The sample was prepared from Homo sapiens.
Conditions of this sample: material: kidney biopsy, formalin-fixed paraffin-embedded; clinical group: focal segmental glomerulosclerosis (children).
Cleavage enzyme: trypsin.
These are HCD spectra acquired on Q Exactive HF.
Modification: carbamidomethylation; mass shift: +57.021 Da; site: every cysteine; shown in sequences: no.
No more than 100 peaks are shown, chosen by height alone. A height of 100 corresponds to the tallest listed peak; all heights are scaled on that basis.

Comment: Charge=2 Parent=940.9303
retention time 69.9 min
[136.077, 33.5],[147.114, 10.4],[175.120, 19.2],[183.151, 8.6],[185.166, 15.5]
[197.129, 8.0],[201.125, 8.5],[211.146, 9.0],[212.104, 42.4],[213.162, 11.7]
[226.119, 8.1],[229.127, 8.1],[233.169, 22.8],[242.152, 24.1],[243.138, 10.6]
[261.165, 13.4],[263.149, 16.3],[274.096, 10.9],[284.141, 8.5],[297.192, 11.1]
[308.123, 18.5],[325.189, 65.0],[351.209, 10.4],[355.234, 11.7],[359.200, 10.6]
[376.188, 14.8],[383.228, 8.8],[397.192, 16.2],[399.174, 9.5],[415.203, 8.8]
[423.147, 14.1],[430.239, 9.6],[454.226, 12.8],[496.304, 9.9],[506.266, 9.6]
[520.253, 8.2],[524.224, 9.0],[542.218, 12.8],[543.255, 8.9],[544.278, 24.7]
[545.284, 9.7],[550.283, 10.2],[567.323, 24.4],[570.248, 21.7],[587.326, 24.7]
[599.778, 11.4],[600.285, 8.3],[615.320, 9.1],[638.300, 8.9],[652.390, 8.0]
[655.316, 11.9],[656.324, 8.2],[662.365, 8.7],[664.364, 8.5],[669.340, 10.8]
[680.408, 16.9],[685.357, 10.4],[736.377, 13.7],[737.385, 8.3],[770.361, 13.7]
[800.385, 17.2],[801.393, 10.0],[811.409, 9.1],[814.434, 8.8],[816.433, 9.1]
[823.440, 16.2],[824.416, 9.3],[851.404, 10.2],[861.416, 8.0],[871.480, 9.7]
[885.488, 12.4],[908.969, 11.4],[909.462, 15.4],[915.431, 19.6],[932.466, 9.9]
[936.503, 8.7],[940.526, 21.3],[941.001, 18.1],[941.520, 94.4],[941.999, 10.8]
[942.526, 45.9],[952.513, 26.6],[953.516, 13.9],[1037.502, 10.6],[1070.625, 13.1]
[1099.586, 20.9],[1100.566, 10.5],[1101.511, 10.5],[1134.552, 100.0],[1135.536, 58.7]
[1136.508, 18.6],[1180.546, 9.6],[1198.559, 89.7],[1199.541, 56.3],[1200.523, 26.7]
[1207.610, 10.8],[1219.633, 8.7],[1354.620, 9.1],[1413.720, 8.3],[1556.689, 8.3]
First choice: IFDSGYPWDMVFM(+15.99)TR (moderate) / IFDSGYPWDM(+15.99)VFMTR (very low)
The site of the modification is ambiguous.
Measured neutral mass: 1879.846 Da
Assignments, taking the likeliest candidate: 136.077 (immonium Y); 175.120 (y1); 233.169 (a2); 261.165 (b2); 376.188 (b3); 520.253 (b5); 599.778 (y9^2); 600.285 (y9^2 iso1); 669.340 (y5); 800.385 (y6); 801.393 (y6 iso1); 1101.511 (y8); 1134.552 (y9-CH4SO); 1180.546 (y9-H2O); 1198.559 (y9); 1556.689 (y13-CH4SO)